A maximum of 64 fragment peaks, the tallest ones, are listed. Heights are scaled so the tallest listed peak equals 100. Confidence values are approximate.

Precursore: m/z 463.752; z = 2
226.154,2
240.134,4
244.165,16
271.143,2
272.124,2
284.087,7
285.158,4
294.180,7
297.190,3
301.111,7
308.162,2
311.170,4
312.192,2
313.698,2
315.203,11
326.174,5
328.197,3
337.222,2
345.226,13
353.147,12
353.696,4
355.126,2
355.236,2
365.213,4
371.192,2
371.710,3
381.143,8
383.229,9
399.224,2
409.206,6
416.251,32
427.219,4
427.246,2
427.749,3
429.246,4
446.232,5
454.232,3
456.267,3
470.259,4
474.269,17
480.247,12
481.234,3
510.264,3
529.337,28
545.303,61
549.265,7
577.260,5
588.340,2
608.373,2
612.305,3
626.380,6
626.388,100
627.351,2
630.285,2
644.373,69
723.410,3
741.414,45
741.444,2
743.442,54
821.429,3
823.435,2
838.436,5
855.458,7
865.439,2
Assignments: 244.17 = y2; 315.20 = y3; 416.25 = y4; 529.34 = y5; 626.39 = y6; 313.70 = y6(2+); 741.41 = y7; 855.46 = y8; 301.11 = b3; 612.31 = b6; 226.15 = y2-18; 399.22 = y4-17; 608.37 = y6-18; 723.41 = y7-18; 838.44 = y8-17; 284.09 = b3-17; 381.14 = b4-17; 294.18 = internal-PIT-18; 312.19 = internal-PIT; 326.17 = internal-DPI; 383.23 = internal-PITA; 427.22 = internal-DPIT
Leading candidate: ANDPITAPK
Confidence in the match: 99%
Other possibilities: none
Elemental formula: C40H67N11O14
Neutral mass: 925.489 Da
Residues whose order the peaks leave open: P8-K9

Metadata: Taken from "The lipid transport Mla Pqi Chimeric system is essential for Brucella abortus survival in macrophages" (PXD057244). Species of origin: Brucella abortus. The protease used was trypsin. Instrument for these spectra: timsTOF Pro.